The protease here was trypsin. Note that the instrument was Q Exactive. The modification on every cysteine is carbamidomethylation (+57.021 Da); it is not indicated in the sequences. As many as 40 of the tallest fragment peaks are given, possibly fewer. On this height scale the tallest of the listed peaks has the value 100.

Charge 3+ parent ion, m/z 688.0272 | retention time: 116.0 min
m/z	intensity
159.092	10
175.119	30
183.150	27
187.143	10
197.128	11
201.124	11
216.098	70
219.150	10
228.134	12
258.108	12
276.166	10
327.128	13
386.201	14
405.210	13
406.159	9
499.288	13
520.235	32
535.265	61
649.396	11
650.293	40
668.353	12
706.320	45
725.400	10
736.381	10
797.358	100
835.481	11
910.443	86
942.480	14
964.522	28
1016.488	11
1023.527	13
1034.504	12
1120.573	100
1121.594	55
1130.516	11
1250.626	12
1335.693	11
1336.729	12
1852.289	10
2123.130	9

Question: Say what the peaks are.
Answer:
175.12	y1
535.27	y4
650.29	y5
797.36	y6
910.44	y7
1023.53	y8
1120.57	y9
216.10	b2
386.20	b4
499.29	b5
942.48	b9
668.35	b7-NH3
201.12	SI internal
258.11	QE internal

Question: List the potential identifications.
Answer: SQIGIVSQEPILFDCSIR (prob. 99%)